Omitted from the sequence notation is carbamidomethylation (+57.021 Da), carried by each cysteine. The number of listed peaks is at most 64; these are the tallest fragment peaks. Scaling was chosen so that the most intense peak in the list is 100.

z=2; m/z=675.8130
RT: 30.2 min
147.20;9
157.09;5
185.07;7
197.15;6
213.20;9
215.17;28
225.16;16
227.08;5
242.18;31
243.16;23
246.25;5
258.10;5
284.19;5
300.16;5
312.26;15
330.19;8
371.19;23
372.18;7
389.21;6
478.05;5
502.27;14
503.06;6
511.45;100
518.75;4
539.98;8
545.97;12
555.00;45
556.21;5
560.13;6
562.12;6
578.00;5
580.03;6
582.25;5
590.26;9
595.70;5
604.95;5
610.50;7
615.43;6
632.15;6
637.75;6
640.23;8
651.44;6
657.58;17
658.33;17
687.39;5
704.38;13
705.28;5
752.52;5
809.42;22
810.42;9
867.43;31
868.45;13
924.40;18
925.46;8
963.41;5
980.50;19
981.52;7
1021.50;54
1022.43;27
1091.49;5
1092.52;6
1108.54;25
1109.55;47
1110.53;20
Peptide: ELSPDGTM(diox)NQVK
Confidence: favoured
Assigned peaks:
511.45  y9^2
1021.50  y9
555.00  y10^2
215.17  a2
1022.43  y9 isotope
1108.54  y10
243.16  b2
809.42  y7
924.40  y8
225.16  b2-H2O
312.26  b3-H2O
502.27  y9-H2O^2
545.97  y10-H2O^2
147.20  y1
810.42  y7 isotope
925.46  y8 isotope
330.19  b3
651.44  y5
1091.49  y10-NH3
246.25  y2
752.52  y6

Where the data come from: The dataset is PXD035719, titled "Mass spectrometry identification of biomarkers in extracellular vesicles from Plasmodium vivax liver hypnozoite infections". The proteins were cleaved with trypsin. Setup: Orbitrap Fusion Lumos, HCD. Low-resolution MS/MS; allow 0.5 m/z on fragment masses.